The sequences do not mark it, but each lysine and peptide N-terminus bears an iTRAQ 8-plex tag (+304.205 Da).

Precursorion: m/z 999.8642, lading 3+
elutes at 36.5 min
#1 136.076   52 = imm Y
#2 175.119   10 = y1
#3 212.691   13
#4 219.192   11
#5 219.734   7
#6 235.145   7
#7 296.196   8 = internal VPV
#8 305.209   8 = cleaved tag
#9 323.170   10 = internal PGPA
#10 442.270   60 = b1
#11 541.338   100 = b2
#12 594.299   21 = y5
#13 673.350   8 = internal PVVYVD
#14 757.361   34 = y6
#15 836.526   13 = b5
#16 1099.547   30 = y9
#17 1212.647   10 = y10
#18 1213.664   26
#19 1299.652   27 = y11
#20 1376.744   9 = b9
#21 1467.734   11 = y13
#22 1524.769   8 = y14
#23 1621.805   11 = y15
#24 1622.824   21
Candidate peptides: {"HVPVVYVDYPGPASLTQIYGTFNR": "high"}
Modified residues: only the fixed ones
Theoretical neutral mass: 2996.5703 Da
Share of listed intensity explained: 84%
From protein: Cytoplasmic dynein 1 heavy chain 1 (A0A3Q1GM75)
Taxon: Acanthochromis polyacanthus
Neutral mass: 2996.571 Da
Residues the ladder does not order: P3-V5, Y6-Y9, P12-A13, T16-I18, G20-N23

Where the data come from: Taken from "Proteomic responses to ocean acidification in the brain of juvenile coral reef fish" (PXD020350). The sample was sourced from Acanthochromis polyacanthus. The sample: material: whole brain; time: juvenile, 5 weeks old; extract: protein, tryptic peptides, SCX fractionated; mixed channels: control and elevated CO2 (short-term, long-term, inter-generational) for sensitive and tolerant parental phenotypes. Peptides were produced with trypsin as the protease. Acquired on Q Exactive HF.